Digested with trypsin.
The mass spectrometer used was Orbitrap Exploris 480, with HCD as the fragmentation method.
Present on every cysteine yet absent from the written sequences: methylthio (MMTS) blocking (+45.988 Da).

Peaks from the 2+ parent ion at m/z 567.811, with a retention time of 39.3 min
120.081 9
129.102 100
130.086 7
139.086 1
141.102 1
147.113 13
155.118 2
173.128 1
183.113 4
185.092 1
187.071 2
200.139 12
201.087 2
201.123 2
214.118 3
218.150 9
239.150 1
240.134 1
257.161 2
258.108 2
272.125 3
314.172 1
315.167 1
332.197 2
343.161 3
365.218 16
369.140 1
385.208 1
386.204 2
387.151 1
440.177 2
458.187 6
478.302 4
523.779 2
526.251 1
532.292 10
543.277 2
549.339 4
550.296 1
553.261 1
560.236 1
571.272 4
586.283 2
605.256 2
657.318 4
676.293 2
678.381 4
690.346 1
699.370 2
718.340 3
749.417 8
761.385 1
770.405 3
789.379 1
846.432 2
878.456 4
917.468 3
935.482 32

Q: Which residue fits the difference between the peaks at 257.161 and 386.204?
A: Measured gap 129.043 versus residue mass 129.043: a match to glutamate (E).

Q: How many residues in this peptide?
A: Its length is 11 residues.

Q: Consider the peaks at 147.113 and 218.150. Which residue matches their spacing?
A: The residue matching the gap of 71.037 is alanine (A), residue mass 71.037.

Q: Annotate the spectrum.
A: {"147.113": "y1 +K", "218.150": "y2 +A", "365.218": "y3 +F", "478.302": "y4 +I", "549.339": "y5 +A", "678.381": "y6 +E", "749.417": "y7 +A", "878.456": "y8 +E", "935.482": "y9 +G", "532.292": "y10^2 +K", "200.139": "b2 +AK", "257.161": "b3 +G", "386.204": "b4 +E", "586.283": "b6 +AE", "657.318": "b7 +A", "770.405": "b8 +I", "917.468": "b9 +F", "129.102": "y1-H2O", "130.086": "y1-NH3", "201.123": "y2-NH3", "523.779": "y10-NH3^2", "183.113": "b2-NH3", "239.150": "b3-H2O", "240.134": "b3-NH3", "187.071": "internal-GE", "201.087": "internal-EA", "258.108": "internal-GEA", "272.125": "internal-AEA", "314.172": "internal-EAI", "315.167": "internal-KGE", "332.197": "internal-AIF", "385.208": "internal-AEAI", "387.151": "internal-GEAE", "120.081": "imm F"}

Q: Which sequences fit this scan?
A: AKGEAEAIFAK
Chance of being right: 0.99

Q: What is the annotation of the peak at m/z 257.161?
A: m/z: 257.161 | Ion: b3 | Description: the first 3 residues (AKG), charge 1+

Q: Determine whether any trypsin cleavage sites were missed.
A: 1, namely after K2.

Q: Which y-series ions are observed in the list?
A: y1, y2, y3, y4, y5, y6, y7, y8, y9 and y10.